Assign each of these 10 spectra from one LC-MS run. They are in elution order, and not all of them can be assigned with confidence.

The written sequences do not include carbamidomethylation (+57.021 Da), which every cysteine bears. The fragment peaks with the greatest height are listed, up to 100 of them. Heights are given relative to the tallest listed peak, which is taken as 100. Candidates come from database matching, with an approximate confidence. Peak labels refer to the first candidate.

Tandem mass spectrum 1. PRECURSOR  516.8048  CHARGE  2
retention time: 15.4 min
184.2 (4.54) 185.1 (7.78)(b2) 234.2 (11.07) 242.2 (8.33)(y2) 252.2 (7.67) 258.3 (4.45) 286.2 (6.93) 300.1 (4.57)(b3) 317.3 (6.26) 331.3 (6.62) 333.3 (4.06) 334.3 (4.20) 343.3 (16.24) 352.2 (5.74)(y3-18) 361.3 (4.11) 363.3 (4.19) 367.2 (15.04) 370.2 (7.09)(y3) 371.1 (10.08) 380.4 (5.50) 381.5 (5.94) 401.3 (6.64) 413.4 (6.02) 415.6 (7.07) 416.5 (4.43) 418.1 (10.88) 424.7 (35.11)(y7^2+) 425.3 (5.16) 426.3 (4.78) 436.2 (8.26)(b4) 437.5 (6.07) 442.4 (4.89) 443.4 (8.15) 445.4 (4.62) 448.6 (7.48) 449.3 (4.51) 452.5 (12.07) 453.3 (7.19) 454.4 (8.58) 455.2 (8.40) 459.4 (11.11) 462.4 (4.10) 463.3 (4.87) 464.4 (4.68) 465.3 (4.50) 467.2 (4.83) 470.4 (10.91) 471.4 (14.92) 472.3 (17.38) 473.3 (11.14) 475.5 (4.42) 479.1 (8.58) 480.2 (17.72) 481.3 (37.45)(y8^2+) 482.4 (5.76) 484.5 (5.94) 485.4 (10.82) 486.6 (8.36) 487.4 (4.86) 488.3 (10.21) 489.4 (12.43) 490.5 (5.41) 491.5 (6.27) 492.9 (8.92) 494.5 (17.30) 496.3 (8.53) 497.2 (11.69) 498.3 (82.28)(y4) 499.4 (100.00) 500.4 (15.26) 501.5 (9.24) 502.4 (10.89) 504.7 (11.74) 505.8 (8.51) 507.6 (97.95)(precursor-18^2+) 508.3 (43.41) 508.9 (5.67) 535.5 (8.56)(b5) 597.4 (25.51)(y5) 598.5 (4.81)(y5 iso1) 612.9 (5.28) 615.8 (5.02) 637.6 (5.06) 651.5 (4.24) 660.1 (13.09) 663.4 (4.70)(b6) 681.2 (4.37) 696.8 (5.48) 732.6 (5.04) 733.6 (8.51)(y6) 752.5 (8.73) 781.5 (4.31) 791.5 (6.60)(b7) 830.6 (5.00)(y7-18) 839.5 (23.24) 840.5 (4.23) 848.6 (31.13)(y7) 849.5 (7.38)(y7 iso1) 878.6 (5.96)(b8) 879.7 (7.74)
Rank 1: AIDK(+8.01)VQQSK(+8.01)
Confidence in the match: 0.99
Alternative assignments: none
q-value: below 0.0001

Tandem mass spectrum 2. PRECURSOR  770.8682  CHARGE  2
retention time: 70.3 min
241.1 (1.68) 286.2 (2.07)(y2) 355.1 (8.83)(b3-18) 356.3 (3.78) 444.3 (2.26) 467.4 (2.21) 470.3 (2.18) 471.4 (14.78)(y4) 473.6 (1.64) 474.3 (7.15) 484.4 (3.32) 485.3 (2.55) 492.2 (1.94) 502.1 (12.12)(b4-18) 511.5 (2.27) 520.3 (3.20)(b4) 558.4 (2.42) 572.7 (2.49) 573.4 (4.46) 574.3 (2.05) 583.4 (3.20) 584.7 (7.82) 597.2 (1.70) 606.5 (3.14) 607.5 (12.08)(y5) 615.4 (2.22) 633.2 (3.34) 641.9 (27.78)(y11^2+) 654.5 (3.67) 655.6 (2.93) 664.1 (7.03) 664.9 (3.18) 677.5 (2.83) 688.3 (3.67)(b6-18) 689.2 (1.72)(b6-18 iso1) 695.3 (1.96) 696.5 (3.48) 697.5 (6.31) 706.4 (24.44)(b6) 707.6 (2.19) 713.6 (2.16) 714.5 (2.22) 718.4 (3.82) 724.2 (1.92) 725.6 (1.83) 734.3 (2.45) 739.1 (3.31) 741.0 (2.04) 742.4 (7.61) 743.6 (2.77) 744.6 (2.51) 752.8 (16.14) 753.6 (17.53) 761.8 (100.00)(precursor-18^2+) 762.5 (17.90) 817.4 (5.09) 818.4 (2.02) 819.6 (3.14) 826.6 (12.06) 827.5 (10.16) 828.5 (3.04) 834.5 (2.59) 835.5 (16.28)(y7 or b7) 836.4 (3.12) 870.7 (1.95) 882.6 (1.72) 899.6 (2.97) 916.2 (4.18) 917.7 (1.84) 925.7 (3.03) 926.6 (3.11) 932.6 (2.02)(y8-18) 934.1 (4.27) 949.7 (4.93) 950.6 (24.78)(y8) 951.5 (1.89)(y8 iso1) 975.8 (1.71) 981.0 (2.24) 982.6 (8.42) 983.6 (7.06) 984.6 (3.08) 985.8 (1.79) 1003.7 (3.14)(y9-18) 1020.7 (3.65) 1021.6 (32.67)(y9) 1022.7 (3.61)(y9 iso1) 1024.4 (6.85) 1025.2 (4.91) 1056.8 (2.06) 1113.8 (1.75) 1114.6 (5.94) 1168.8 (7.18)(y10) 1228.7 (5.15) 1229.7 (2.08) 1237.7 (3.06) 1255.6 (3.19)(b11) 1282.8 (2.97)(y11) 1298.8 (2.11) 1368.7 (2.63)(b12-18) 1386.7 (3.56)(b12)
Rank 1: EENFADEVK(+8.01)GQMK(+8.01)
Confidence in the match: 0.99
Alternative assignments: none
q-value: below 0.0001

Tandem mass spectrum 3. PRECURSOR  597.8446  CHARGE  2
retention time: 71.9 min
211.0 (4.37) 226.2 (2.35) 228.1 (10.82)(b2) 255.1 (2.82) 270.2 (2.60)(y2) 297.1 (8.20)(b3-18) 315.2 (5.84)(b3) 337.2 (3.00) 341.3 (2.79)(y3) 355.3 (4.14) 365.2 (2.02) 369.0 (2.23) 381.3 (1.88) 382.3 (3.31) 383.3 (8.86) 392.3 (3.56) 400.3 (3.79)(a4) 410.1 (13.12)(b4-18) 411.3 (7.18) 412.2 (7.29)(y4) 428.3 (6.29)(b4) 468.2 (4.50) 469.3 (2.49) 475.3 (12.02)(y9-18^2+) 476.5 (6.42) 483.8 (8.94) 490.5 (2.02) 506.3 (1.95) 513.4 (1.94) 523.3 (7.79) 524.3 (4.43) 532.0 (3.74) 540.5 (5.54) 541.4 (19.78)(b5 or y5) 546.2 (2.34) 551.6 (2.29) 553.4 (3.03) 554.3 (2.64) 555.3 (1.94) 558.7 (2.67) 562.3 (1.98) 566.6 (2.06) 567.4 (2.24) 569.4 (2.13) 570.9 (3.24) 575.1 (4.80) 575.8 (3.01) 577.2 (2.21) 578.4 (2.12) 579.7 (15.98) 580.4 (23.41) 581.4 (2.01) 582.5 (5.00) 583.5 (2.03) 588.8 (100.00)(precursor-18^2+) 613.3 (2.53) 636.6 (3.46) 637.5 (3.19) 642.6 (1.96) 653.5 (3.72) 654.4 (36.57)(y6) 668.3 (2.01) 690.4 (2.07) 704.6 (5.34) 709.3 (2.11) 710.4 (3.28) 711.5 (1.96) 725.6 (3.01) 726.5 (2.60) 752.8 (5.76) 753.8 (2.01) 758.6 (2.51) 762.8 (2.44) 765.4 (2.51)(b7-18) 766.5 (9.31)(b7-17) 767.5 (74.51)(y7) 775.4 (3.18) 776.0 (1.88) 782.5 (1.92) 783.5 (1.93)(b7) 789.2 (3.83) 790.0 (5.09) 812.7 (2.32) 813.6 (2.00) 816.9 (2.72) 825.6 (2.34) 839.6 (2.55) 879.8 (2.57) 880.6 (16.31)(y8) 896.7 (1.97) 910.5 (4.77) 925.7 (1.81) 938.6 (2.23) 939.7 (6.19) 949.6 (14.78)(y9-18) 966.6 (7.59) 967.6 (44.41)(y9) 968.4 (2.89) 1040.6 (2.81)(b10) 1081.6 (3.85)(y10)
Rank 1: LNSIIIEAADK(+8.01)
Confidence in the match: 0.99
Alternative assignments: none
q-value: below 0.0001

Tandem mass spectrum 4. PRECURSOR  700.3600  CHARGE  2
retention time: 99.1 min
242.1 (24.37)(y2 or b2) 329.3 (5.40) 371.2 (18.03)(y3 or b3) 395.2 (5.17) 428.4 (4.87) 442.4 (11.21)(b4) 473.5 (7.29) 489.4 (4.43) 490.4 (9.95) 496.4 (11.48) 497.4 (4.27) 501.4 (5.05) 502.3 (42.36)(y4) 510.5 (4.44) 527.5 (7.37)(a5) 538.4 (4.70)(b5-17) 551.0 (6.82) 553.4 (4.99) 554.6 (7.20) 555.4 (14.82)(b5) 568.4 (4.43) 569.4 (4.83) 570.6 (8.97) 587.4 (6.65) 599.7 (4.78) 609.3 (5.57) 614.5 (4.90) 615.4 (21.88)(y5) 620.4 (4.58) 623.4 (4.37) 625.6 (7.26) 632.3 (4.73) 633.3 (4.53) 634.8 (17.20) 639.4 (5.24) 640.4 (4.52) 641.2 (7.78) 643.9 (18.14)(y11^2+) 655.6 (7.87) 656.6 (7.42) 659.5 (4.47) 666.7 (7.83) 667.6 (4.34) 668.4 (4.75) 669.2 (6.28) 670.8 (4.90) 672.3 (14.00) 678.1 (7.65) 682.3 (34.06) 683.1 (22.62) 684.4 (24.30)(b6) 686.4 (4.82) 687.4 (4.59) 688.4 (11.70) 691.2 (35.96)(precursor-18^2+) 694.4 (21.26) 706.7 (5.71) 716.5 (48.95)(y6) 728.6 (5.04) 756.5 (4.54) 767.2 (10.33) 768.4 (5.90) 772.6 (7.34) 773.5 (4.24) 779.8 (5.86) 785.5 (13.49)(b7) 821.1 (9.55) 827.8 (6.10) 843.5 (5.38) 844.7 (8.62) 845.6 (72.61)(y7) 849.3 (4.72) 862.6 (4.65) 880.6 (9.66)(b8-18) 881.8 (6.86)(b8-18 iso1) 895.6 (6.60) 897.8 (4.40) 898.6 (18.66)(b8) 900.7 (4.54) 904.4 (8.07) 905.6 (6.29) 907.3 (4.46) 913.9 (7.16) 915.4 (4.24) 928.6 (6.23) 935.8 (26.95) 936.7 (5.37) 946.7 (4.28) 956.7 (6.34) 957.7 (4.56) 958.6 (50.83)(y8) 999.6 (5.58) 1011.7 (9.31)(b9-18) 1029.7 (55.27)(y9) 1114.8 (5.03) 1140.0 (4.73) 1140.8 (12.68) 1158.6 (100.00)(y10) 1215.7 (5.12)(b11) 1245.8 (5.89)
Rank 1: IQEALETLMEGR(+10.01)
Confidence in the match: 0.99
Alternative assignments: none
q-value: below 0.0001

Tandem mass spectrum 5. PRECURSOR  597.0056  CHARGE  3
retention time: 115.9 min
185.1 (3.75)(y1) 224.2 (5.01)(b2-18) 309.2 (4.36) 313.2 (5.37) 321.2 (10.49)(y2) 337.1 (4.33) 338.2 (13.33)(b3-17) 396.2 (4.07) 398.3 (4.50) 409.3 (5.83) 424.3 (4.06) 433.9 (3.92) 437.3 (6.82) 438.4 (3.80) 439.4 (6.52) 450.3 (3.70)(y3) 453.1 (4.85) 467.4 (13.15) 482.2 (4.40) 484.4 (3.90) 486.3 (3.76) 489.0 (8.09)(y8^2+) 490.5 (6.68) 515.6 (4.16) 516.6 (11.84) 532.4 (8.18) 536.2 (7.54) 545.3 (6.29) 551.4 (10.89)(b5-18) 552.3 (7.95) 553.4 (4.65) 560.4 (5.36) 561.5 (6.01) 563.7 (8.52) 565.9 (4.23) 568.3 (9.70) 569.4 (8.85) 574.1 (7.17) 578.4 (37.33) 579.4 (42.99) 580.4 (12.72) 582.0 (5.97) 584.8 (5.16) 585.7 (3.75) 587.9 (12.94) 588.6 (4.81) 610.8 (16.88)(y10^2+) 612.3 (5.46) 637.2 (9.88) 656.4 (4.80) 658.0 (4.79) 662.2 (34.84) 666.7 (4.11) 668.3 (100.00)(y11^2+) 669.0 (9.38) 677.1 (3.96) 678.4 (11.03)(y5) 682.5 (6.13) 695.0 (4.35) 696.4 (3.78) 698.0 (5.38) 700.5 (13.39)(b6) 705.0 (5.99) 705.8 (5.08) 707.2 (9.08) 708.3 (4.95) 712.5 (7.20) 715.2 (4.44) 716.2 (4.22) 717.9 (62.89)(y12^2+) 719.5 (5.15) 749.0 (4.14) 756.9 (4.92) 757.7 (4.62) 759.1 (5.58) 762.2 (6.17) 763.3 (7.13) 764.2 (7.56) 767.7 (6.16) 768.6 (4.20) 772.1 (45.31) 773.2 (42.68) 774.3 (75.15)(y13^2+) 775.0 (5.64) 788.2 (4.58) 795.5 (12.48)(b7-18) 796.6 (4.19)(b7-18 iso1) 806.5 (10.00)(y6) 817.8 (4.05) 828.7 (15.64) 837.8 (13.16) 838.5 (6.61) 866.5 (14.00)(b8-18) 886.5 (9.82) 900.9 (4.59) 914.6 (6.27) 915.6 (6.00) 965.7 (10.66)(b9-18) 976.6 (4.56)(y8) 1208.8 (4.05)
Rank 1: QLLVDMIAVQDLEK(+8.01)R(+10.01)
Confidence in the match: 0.99
Alternative assignments: none
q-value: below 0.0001

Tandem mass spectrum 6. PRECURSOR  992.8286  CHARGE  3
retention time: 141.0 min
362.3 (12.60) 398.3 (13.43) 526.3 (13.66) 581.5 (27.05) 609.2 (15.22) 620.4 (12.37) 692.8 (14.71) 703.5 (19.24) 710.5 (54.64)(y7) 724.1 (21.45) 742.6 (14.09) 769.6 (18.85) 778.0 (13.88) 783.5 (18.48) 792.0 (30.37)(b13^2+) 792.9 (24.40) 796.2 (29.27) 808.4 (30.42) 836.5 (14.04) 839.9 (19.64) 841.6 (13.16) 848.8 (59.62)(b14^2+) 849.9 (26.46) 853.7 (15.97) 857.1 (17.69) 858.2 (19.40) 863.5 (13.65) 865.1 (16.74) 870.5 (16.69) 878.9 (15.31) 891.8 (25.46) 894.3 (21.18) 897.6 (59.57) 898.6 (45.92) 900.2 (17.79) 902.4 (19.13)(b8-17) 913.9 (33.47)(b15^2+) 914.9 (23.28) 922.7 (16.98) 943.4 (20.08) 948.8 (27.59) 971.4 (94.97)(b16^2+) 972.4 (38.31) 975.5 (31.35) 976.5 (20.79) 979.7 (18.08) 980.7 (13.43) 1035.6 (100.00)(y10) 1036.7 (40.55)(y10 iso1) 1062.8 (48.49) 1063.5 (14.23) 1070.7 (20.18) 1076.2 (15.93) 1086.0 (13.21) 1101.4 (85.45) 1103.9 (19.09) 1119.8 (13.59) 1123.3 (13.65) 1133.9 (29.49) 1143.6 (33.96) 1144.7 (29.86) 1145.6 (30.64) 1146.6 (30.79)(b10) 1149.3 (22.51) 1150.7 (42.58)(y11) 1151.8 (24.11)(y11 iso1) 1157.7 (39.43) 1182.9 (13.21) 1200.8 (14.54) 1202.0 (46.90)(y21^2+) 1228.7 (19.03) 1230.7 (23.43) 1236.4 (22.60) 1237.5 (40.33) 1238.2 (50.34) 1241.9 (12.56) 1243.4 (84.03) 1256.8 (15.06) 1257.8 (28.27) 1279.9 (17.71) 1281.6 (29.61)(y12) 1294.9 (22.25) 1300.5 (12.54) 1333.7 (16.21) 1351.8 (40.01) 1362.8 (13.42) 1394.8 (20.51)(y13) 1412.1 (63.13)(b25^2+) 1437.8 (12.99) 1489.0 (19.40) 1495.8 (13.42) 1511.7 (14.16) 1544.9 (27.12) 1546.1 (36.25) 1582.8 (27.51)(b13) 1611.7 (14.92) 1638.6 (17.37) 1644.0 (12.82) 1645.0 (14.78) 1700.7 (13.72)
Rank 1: SNEMITNEINHLWIMDPIDGTANLVK(+8.01)
Confidence in the match: 0.90
Alternative assignments: none
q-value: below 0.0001

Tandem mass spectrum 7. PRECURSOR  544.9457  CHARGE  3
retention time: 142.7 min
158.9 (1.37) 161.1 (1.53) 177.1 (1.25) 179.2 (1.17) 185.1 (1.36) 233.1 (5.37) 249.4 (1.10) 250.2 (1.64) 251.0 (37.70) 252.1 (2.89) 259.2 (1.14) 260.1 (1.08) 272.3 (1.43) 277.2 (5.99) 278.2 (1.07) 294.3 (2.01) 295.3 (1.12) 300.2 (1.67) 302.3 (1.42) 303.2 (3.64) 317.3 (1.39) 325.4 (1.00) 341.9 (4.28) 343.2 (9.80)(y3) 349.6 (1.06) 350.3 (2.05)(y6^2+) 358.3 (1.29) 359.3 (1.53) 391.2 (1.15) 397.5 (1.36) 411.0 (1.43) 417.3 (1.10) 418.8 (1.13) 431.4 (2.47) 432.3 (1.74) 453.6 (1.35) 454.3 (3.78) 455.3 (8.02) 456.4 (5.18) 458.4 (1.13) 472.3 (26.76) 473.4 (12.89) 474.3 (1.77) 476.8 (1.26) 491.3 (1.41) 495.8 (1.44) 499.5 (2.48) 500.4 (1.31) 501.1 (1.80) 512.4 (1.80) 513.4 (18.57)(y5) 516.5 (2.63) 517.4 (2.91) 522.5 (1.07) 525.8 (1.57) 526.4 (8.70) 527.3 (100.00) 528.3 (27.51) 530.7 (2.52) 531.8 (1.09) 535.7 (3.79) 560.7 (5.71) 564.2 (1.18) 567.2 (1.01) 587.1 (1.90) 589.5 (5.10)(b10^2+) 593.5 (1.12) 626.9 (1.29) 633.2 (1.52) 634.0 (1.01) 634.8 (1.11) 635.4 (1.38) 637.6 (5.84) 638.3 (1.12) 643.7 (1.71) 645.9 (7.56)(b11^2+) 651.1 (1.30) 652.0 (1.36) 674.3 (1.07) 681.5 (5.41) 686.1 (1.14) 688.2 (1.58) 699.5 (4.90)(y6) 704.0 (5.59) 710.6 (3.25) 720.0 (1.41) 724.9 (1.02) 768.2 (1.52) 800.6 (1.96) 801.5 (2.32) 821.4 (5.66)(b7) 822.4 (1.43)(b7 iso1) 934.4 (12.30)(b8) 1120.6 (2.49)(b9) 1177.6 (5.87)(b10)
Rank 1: FPFGWGELWGIASR(+10.01)
Confidence in the match: 0.99
Alternative assignments: none
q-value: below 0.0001

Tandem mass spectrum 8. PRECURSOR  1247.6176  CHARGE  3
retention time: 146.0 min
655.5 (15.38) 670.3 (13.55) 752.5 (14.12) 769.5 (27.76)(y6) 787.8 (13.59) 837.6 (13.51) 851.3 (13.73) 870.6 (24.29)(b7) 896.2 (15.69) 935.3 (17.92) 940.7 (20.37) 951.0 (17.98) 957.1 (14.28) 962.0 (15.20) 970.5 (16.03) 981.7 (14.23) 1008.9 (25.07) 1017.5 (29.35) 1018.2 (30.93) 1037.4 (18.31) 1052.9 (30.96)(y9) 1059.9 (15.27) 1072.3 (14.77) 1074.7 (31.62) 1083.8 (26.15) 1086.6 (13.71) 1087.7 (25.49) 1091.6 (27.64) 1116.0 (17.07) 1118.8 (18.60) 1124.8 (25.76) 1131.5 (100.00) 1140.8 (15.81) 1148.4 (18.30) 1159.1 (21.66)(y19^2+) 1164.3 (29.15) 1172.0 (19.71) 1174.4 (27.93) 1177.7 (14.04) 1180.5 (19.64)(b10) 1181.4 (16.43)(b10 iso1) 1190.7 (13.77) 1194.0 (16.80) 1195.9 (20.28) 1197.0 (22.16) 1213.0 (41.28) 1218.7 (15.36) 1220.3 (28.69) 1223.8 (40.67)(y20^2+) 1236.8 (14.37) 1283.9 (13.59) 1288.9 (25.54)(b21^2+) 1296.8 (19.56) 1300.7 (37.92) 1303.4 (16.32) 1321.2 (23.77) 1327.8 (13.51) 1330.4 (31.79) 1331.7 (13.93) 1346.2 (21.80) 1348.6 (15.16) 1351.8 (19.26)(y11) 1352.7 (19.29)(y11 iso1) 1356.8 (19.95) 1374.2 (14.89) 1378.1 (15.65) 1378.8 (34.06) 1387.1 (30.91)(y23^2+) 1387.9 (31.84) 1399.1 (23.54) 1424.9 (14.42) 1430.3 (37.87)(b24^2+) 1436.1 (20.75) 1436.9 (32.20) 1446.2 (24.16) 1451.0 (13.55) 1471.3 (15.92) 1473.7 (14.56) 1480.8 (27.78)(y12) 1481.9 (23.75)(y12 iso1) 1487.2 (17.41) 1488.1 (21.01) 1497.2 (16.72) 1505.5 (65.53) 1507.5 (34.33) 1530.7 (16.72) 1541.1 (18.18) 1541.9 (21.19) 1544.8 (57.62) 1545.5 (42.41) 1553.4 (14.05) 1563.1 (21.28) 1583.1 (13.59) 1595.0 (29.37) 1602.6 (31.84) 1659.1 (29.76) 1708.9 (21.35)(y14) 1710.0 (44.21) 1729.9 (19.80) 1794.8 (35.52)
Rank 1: FIEDIDHVNPDEVR(+10.01)VEDIDEWIGLLDQLEEK(+8.01)
Confidence in the match: 0.35
Alternative assignments: none

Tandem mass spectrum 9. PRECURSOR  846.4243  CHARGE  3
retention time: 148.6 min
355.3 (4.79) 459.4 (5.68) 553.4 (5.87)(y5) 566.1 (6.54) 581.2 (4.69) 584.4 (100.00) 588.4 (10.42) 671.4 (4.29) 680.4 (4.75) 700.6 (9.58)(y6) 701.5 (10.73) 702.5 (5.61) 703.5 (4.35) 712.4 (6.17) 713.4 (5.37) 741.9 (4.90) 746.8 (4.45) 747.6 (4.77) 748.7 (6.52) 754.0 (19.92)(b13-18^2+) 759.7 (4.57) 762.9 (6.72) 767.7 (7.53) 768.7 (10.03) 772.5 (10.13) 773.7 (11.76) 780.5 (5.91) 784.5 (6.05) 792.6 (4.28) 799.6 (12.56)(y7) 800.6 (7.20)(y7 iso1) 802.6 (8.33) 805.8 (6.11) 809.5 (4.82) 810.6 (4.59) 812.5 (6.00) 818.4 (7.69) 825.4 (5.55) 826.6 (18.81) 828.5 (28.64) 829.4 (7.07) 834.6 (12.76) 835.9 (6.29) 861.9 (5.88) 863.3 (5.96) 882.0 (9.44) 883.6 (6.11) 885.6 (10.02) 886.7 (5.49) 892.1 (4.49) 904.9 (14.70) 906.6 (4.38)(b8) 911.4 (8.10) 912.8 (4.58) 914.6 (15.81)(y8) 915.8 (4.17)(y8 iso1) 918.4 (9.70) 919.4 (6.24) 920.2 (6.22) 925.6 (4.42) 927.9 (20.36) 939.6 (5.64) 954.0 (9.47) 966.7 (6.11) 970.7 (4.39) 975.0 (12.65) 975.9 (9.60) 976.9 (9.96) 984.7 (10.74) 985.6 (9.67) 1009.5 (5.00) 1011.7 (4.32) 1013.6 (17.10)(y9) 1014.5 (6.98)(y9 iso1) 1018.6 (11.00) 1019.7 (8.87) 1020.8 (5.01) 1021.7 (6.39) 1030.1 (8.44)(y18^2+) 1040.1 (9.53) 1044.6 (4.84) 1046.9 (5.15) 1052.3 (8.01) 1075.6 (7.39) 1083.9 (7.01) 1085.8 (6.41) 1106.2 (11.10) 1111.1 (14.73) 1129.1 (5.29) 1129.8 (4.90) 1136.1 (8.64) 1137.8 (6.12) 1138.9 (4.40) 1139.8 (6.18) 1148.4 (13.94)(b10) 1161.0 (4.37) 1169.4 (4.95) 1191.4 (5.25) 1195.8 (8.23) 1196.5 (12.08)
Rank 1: VYSEPSNEIEQTFVDVFGEVLK(+8.01)
Confidence in the match: 0.90
Alternative assignments: none
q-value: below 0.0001

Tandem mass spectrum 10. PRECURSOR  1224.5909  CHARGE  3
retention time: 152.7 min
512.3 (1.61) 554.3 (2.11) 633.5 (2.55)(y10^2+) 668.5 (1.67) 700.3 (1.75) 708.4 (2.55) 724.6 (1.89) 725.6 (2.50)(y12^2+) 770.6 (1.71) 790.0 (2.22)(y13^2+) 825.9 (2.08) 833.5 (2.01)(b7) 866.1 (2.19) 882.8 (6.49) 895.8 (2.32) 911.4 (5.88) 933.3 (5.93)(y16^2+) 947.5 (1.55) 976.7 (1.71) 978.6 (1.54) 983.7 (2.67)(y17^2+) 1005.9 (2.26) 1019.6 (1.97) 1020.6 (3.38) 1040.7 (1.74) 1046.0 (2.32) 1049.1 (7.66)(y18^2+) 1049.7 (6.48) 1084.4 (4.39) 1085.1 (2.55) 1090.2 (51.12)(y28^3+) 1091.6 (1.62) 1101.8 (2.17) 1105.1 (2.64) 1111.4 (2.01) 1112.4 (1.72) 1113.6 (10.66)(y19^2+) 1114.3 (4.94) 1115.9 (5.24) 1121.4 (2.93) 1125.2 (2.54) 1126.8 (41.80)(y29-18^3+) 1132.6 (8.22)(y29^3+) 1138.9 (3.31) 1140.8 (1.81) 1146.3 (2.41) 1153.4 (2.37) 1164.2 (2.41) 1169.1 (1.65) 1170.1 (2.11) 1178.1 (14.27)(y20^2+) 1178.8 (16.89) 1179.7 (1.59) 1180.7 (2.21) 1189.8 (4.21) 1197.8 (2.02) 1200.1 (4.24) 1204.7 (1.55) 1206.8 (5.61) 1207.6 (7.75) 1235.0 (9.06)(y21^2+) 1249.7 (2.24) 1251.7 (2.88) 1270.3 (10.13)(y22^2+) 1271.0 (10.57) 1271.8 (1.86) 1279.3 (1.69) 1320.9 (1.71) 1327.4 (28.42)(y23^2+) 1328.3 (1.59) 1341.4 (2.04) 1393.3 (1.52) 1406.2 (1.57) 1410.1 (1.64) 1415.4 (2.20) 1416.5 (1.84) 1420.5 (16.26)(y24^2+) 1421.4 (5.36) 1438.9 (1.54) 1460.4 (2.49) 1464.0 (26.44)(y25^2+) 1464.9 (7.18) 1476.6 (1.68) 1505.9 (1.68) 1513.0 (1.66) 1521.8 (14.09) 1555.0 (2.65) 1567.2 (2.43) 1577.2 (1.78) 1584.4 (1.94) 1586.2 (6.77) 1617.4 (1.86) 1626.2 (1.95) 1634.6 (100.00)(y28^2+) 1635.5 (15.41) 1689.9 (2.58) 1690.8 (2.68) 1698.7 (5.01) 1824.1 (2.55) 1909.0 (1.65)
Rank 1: FEQPEDSWNALEEMTTNAEAILEELGLPYR(+10.01)R(+10.01)
Confidence in the match: 0.99
Alternative assignments: none
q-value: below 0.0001

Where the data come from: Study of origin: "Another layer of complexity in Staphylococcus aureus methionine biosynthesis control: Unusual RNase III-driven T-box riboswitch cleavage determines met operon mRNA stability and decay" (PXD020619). Source species: Staphylococcus aureus subsp. aureus str. Newman. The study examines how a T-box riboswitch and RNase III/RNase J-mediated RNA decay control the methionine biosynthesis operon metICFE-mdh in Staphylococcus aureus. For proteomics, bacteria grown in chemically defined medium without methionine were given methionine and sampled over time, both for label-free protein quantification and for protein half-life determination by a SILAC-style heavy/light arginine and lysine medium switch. The sample was digested using trypsin. The experiment used CID for fragmentation. Fragment tolerance: 0.5 m/z.